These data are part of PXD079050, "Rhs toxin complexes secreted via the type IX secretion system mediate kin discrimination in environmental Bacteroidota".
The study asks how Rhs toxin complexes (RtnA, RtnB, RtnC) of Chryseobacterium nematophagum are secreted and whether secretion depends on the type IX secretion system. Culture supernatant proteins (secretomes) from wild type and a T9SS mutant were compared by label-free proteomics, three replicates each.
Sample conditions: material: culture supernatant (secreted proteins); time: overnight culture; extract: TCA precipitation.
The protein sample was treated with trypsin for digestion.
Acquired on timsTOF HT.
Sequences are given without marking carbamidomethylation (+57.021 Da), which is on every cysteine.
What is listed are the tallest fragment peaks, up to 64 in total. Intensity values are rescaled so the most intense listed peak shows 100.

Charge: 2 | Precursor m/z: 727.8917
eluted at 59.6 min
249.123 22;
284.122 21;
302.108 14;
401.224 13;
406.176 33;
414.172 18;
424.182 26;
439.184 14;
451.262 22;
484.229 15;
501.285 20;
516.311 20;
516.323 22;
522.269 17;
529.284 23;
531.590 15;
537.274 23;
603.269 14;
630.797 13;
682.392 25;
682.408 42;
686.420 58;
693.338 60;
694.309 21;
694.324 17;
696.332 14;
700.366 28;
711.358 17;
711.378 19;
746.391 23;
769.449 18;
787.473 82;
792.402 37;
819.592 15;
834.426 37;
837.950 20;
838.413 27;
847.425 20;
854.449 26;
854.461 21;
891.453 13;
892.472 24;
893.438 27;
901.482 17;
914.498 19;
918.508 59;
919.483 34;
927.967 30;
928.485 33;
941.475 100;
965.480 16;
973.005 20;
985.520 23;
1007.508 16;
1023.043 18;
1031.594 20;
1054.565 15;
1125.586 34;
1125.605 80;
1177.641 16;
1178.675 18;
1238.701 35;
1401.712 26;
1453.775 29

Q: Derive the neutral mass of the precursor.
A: 1453.769 Da. Working: subtract the proton mass 1.00728 from the m/z, then multiply by 2.

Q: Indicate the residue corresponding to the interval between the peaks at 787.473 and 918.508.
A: Gap: 131.035 | Match: methionine (M) | Residue mass: 131.040

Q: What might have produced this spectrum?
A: EFFLMTGLGLQAK
Reliability: high, 99%

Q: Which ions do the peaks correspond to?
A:
| m/z | ion |
|---|---|
| 249.12 | a2 |
| 406.18 | b3-H2O |
| 424.18 | b3 |
| 516.31 | y5 |
| 537.27 | b4 |
| 686.42 | y7 |
| 769.45 | y8-H2O |
| 787.47 | y8 |
| 901.48 | y9-NH3 |
| 918.51 | y9 |
| 1031.59 | y10 |
| 1178.68 | y11 |

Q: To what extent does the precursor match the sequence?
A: Calculated m/z 727.8892 implies an error of +3.4 ppm.

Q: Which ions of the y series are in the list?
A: y5, y7, y8, y9, y10 and y11.

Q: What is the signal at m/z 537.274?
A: The m/z 537.274 peak is b4, meaning the first 4 residues (EFFL), charge 1+.

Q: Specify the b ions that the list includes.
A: b3 and b4.